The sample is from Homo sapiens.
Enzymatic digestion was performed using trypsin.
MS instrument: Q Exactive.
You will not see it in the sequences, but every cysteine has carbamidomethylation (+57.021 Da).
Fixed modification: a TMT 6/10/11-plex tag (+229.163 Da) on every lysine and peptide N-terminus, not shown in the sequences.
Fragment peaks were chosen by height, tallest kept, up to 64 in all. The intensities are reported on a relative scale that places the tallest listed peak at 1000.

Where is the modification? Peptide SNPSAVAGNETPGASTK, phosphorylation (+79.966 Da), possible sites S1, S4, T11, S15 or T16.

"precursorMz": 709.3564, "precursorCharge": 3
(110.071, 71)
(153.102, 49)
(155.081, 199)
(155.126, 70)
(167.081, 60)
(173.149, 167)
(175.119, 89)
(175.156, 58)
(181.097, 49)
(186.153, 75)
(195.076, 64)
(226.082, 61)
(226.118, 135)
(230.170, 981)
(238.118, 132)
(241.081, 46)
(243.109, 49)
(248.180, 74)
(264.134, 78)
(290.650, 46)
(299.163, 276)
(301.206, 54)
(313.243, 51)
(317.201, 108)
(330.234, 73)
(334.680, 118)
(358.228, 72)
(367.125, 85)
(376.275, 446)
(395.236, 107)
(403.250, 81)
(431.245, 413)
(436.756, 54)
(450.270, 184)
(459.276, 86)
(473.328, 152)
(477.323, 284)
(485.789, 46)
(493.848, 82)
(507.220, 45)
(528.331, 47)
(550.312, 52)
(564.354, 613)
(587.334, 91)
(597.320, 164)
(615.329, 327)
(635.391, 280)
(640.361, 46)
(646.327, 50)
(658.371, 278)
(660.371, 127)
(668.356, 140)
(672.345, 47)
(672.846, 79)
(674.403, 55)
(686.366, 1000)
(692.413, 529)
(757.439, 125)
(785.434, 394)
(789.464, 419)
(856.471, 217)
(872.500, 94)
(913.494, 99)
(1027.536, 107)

What is seen for y(3) at 564.354, y(5) at 692.413 and y(6) at 789.464 fits T11 and does not fit S15. The observation of y(3) at 564.354, y(5) at 692.413 and y(6) at 789.464 is consistent with T11 and inconsistent with T16. Placement on T11 fits b(4) at 615.329, b(5) at 686.366 and b(6) at 785.434; placement on S4 does not. The modified site is T11, giving SNPSAVAGNET[Phospho]PGASTK.

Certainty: almost certain, 99%
Fragment assignments: y(1) (376.275), y(2) (477.323), y(3) (564.354), y(4) (635.391), y(5) (692.413), y(6) (789.464), y(6)++ (395.236), b(1) (317.201), b(2) (431.245), b(4) (615.329), b(5) (686.366), b(6) (785.434), b(7) (856.471), b(8) (913.494), b(9) (1027.536), y(5)-H2O (674.403), y(7)-H3PO4 (872.500), y(7)-H3PO4++ (436.756), b(4)-H2O (597.320), b(5)-H2O (668.356), a(2) (403.250), a(4) (587.334), a(5) (658.371), a(6) (757.439), int(PG) (155.081), int(PGA) (226.118), int(AGN) (243.109), whole tag (230.170)